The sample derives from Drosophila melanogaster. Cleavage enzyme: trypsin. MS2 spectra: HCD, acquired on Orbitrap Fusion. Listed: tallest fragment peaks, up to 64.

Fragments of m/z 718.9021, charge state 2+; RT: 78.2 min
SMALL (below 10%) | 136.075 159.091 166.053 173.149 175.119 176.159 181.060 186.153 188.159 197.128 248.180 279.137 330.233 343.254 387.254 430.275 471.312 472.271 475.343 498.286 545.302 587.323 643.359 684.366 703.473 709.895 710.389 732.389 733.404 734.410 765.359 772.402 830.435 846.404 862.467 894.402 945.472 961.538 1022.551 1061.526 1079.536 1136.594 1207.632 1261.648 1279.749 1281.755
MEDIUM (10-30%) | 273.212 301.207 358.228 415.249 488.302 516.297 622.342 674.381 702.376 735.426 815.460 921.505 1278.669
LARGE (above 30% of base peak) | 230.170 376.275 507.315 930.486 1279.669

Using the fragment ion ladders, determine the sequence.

Charge 2+ and m/z 718.9021 put the neutral mass of the precursor at 1435.790 Da.

In the y series, reading runs from the C-terminus and begins at water plus a proton (19.018):
y1 376.275: +357.257 = K(+229.16)
y2 507.315: +131.040 = M
y3 622.342: +115.027 = D
y4 735.426: +113.084 = L/I
y5 921.505: +186.079 = W
y6 1022.551: +101.046 = T
y7 1136.594: +114.043 = N
What remains between the final y ion and the whole peptide (MH+)? 300.20 = A with the terminal +229.16

b fragments, read from the N-terminus, starting with one proton (1.007):
b1 301.207: +300.200 = A with the terminal +229.16
b2 415.249: +114.042 = N
b3 516.297: +101.048 = T
b4 702.376: +186.079 = W
b5 815.460: +113.084 = L/I
b6 930.486: +115.026 = D
b7 1061.526: +131.040 = M
How far from the last b ion to MH+ minus water? 357.26 = K(+229.16)

[TMT6plex]-ANTWLDMK[TMT6plex] is the matched peptide, and its calculated mass is 1435.790 Da. Note that the steps do not separate L from I.

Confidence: 99%
Ions assigned: W immonium at 159.091, intact tag at 230.170, a1 at 273.212, b1 at 301.207, y1 at 376.275, a2 at 387.254, b2 at 415.249, a3 at 488.302, b3-H2O at 498.286, y2 at 507.315, b3 at 516.297, y3 at 622.342, a4 at 674.381, b4-H2O at 684.366, b4 at 702.376, prec-H2O 2+ at 709.895, prec-NH3 2+ at 710.389, y4 at 735.426, b5 at 815.460, y5 at 921.505, b6 at 930.486, y6 at 1022.551, b7 at 1061.526, y7 at 1136.594